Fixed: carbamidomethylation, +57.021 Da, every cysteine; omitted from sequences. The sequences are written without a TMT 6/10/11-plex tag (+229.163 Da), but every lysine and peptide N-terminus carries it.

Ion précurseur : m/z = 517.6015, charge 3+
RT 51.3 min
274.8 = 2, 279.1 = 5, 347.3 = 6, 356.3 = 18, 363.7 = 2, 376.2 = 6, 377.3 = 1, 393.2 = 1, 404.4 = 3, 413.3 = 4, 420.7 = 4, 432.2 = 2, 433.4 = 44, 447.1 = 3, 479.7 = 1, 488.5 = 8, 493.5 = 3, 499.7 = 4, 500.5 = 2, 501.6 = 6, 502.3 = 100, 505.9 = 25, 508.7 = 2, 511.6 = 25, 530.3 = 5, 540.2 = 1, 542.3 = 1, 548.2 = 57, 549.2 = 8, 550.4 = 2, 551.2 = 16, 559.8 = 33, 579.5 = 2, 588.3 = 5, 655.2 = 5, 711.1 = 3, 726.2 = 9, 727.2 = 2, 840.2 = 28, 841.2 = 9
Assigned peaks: 376.2 y1 +K; 433.4 y2 +G; 548.2 y3 +D; 711.1 y4 +Y; 356.3 y4(2+); 413.3 y5(2+) +N; 505.9 y7(2+) +DA; 655.2 b3 +FYD; 726.2 b4 +A; 363.7 b4(2+); 840.2 b5 +N; 420.7 b5(2+); 502.3 b6(2+) +Y; 559.8 b7(2+) +D; 530.3 y3-18; 551.2 b7-18(2+) or b7-17(2+); 511.6 parent-18(3+); 549.2 y3 13C; 727.2 b4 13C; 841.2 b5 13C
Rank 1: FYDANYDGK
Reliability: 99%
Theoretical neutral mass: 1549.7819 Da
Precursor mass error: +0.5 ppm
Matched intensity: 87%
From protein: Microtubule-associated protein RP/EB family member 2 (Mapre2, Q8R001)
Position in protein: 156-164
Protein's organism: Mus musculus
Measured neutral mass: 1549.783 Da

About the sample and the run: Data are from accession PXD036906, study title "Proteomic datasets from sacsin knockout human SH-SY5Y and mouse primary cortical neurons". Sampled organism(s): Mus musculus. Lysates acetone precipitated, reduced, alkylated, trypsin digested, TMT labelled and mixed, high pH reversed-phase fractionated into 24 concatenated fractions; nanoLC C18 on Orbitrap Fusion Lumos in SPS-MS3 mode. Proteins were cut into peptides with trypsin. For these spectra the fragmentation method was CID. Fragments were measured at unit resolution, so match them within 0.5 m/z.